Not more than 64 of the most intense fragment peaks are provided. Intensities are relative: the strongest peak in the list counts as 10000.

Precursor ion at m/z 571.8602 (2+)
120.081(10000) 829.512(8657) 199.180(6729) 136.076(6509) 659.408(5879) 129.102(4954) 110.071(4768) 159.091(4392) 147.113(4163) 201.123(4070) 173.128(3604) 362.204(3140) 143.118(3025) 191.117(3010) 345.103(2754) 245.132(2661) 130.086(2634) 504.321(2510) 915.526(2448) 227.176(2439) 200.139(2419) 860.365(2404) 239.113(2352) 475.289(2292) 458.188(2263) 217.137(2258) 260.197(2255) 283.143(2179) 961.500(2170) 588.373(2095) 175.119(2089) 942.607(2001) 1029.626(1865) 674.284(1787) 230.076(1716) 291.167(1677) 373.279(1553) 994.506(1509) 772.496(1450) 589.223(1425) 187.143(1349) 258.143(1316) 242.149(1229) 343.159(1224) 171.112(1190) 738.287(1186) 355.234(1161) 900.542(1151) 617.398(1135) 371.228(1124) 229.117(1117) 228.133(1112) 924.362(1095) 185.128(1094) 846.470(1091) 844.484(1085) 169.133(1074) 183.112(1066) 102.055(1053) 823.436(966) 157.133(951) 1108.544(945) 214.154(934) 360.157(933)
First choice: LSIGIALIAGSK - very high
Modified residues: none
Theoretical neutral mass: 1141.7071 Da
Mass error: -1.1 ppm
Matched intensity: 35%
Backbone bonds with an ion: 10 of 11
Residues whose order the peaks leave open: G10-S11
Fragment ions: 129.102 -> y1-H2O; 130.086 -> y1-NH3; 147.113 -> y1; 173.128 -> a2; 183.112 -> b2-H2O; 201.123 -> b2; 242.149 -> GIA internal; 258.143 -> SIG internal; 291.167 -> y3; 355.234 -> IGIA internal; 362.204 -> y4; 371.228 -> b4; 475.289 -> y5; 588.373 -> y6; 659.408 -> y7; 772.496 -> y8; 829.512 -> y9; 942.607 -> y10; 1029.626 -> y11
Likely also present: IITHPNFNGNTLDNDIMLIK/4 at m/z 571.55, with 227.176 -> b2; 260.197 -> y2; 373.279 -> y3; 504.321 -> y4; 846.470 -> y7; 961.500 -> y8; 994.506 -> b9

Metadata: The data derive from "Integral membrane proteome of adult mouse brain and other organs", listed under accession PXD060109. In terms of species, the sample is from Mus musculus. Sample conditions: genotype: wild type; material: lung; extract: integral membrane fraction (carbonate-extracted); time: adult. The peptides result from digestion with trypsin.